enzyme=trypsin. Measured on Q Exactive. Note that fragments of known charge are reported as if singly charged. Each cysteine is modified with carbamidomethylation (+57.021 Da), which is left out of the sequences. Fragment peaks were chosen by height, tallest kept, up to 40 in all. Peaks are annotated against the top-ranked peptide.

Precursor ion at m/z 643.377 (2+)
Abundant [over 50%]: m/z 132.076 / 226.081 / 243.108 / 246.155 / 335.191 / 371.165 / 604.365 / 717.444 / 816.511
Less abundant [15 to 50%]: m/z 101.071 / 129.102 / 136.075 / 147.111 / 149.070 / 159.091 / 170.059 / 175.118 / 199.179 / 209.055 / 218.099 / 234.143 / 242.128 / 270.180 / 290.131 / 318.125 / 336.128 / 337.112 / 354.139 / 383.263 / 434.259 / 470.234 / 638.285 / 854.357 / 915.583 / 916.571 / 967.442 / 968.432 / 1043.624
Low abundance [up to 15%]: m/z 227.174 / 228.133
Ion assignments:
147.111 → y1
234.143 → y2
335.191 → y3
434.259 → y4
604.365 → y6
717.444 → y7
816.511 → y8
915.583 → y9
243.108 → b2
371.165 → b3
470.234 → b4
129.102 → y1-H2O
226.081 → b2-NH3
354.139 → b3-NH3
228.133 → internal QV
270.180 → internal VLG
383.263 → internal VLGL
101.071 → imm Q
Potential peptides:
* NQQVVLGLVTSK (99%)
Modifications: none
Calculated monoisotopic mass: 1284.7402 Da
Share of listed intensity explained: 55%
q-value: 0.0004